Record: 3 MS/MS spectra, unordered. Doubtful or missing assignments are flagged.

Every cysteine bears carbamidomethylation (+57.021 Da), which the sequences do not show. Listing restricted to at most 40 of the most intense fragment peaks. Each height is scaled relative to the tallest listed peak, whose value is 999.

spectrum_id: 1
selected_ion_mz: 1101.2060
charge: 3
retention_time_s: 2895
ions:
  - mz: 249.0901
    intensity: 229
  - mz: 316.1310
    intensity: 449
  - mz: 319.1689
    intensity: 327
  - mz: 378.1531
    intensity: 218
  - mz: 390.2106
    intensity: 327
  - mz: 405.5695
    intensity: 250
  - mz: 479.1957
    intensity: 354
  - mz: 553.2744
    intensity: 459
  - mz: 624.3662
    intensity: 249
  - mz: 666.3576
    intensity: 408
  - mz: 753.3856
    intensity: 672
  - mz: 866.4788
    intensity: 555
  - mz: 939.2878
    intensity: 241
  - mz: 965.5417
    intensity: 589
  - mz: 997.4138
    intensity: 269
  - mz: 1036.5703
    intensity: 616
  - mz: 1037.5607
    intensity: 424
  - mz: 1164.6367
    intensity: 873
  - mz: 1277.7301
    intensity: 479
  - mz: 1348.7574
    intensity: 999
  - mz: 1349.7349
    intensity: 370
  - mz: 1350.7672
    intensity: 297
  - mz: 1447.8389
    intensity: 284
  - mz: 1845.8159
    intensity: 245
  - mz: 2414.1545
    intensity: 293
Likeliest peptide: M(+15.99)TQIMFETFDVPAMYVSIQ(+0.98)AILSLYASGR selected as M+2 (0.45); alternatively M(+15.99)TQ(+0.98)IMFETFDVPAMYVSIQAILSLYASGR selected as M+2 (0.30); alternatively MTQIM(+15.99)FETFDVPAMYVSIQAILSLYASGR selected as M+3 (0.05); alternatively M(+15.99)TQIMFETFDVPAMYVSIQAILSLYASGR selected as M+3 (0.05); alternatively something else (0.15)
Peak annotations under the best match: 319.1689 -> y3+, 390.2106 -> y4+, 553.2744 -> y5+, 666.3576 -> y6+, 753.3856 -> y7+, 866.4788 -> y8+, 249.0901 -> b2+

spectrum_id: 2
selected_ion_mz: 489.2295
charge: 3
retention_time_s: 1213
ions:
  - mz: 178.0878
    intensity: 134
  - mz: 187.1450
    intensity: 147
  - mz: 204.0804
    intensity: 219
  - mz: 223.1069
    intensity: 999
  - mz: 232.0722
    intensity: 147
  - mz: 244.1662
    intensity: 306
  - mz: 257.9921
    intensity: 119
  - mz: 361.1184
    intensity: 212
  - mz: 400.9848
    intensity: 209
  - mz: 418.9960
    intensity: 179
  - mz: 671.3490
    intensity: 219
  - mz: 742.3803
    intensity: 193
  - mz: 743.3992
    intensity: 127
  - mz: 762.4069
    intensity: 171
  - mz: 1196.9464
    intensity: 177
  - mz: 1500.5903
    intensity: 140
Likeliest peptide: no reliable match

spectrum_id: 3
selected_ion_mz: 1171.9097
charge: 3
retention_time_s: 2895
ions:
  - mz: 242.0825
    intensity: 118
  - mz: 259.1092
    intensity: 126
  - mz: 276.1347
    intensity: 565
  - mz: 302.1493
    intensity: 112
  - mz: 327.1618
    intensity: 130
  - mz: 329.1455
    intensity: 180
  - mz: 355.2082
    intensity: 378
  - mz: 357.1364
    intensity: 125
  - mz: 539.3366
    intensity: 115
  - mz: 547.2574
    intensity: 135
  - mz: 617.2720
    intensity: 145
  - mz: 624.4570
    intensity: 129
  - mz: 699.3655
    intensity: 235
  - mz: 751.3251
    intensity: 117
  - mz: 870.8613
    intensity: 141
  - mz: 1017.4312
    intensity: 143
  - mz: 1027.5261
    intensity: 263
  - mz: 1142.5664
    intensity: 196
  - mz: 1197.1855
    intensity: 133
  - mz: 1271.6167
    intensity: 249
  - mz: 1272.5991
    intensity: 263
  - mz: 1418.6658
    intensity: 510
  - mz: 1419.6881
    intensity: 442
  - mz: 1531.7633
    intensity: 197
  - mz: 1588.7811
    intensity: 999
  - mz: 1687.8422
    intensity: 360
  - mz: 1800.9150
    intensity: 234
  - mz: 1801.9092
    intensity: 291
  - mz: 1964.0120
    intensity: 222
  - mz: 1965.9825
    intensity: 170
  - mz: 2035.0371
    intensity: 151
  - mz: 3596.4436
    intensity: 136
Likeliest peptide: FQSSAVMALQEASEAYLVGLFEDTNLCAIHAK (0.75); alternatively FQSSAVM(+15.99)ALQEAAEAYLVGLFEDTNLCAIHAK (0.15)
More than one peptide fits the precursor and some of the fragments.
Peak annotations under the best match: 355.2082 -> y3+, 539.3366 -> y5+, 699.3655 -> y6+, 1027.5261 -> y9+, 1142.5664 -> y10+, 1271.6167 -> y11+, 1418.6658 -> y12+, 1531.7633 -> y13+, 1588.7811 -> y14+, 1687.8422 -> y15+, 1800.9150 -> y16+, 1964.0120 -> y17+, 2035.0371 -> y18+, 276.1347 -> b2+, 259.1092 -> b2-NH3+, 329.1455 -> internal QEA, 1801.9092 -> y16+ M+1

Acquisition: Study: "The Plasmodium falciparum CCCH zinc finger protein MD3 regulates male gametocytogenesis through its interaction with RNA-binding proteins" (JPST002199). BioID proximity labelling in gametocytes, streptavidin enrichment of biotinylated proteins, then LC-MS/MS proteomics. Protease for the digest: trypsin. Ions fragmented via HCD.